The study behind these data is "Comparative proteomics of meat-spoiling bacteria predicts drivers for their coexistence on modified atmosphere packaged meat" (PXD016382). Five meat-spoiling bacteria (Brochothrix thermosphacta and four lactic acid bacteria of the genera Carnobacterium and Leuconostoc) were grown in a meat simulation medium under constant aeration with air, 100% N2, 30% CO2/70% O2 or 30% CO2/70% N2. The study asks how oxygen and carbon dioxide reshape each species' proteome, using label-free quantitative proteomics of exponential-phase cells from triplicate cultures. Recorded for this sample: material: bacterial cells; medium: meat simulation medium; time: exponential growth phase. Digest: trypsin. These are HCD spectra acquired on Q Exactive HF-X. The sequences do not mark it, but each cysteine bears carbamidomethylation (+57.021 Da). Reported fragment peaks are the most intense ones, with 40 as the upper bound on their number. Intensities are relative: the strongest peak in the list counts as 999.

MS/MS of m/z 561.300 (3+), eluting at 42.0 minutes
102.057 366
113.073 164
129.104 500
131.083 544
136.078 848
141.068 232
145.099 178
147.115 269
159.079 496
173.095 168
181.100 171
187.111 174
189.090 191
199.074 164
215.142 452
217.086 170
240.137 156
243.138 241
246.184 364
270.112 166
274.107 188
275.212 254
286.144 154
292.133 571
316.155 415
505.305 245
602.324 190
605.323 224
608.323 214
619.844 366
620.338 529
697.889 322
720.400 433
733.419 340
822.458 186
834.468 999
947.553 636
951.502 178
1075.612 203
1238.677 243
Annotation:
- 147.115: y1 +K
- 275.212: y2 +K
- 505.305: y4 +TE
- 620.338: y5 +D
- 733.419: y6 +L
- 834.468: y7 +T
- 947.553: y8 +I
- 1075.612: y9 +Q
- 1238.677: y10 +Y
- 619.844: y10++
- 697.889: y12++ +GV
- 159.079: b2 +AS
- 129.104: y1-H2O
- 602.324: y5-H2O
- 141.068: b2-H2O
- 270.112: b3-H2O
- 131.083: a2
- 189.090: internal-SE-CO
- 199.074: internal-SE-H2O
- 215.142: internal-IT
- 217.086: internal-SE
- 274.107: internal-SEG
- 286.144: internal-EGV
- 292.133: internal-YQ
- 102.057: immonium E
- 136.078: immonium Y
Putative peptide: ASEGVYQITLDTEKK, 0.99
Calculated monoisotopic mass: 1680.8570 Da
Bond coverage: 11 of 14
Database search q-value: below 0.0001
From protein: Lactonase family protein (MX635_10075, A0AAW8RBE3)
Residues: 14-28
Neutral mass: 1680.878 Da
Order not shown by the fragments: A1-S2, G4-V5, T12-E13